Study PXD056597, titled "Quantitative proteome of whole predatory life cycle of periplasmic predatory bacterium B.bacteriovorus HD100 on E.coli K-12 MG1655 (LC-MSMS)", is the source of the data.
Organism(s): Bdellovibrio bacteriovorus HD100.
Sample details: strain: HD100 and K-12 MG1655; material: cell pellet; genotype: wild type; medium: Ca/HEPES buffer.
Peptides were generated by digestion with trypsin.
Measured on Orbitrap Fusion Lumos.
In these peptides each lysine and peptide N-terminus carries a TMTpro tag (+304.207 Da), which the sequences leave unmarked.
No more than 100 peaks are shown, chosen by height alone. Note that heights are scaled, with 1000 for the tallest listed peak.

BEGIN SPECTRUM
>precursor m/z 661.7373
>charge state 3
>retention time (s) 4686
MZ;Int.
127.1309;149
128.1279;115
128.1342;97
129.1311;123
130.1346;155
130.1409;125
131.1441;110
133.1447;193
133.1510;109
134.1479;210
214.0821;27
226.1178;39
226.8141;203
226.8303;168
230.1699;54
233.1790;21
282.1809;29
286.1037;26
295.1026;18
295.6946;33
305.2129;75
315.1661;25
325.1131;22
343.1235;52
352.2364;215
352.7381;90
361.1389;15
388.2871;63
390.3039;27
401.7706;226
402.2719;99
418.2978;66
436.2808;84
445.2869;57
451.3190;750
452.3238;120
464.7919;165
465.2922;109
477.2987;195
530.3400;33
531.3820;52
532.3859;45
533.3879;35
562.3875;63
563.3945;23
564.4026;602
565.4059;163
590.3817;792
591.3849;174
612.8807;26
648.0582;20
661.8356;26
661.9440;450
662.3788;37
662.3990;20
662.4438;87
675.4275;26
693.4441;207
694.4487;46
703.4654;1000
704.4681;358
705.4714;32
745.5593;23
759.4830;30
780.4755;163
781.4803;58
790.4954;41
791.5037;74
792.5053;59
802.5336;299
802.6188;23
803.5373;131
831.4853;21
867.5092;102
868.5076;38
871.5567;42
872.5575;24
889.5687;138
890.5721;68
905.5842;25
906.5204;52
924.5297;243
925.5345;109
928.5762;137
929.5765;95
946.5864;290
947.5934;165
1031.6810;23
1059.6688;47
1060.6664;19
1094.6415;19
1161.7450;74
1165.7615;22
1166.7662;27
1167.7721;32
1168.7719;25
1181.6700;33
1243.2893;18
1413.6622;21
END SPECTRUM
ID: TAILVSGIGSSELK (confident, 99%)
Modifications: only the fixed ones; Species: Bdellovibrio bacteriovorus; Neutral mass: 1982.190 Da; Order taken from the database: T1-A2
Matched peaks:
  451.3190 y1
  564.4026 y2
  693.4441 y3
  780.4755 y4
  867.5092 y5
  924.5297 y6
  1094.6415 y8
  1181.6700 y9
  477.2987 b2
  590.3817 b3
  703.4654 b4
  802.5336 b5
  889.5687 b6
  946.5864 b7
  1059.6688 b8
  675.4275 y3-18
  906.5204 y6-18
  871.5567 b6-18
  928.5762 b7-18
  562.3875 a3
  1031.6810 a8
  315.1661 internal SGIG
  305.2129 whole tag
  127.1309 tag reporter
  128.1279 tag reporter
  128.1342 tag reporter
  129.1311 tag reporter
  130.1346 tag reporter
  130.1409 tag reporter
  131.1441 tag reporter
  133.1447 tag reporter
  133.1510 tag reporter
  134.1479 tag reporter
  452.3238 y1 M+1
  563.3945 a3 M+1
  565.4059 y2 M+1
  591.3849 b3 M+1
  694.4487 y3 M+1
  704.4681 b4 M+1
  705.4714 b4 M+2
  781.4803 y4 M+1
  803.5373 b5 M+1
  868.5076 y5 M+1
  872.5575 b6-18 M+1
  890.5721 b6 M+1
  925.5345 y6 M+1
  929.5765 b7-18 M+1
  947.5934 b7 M+1
  1060.6664 b8 M+1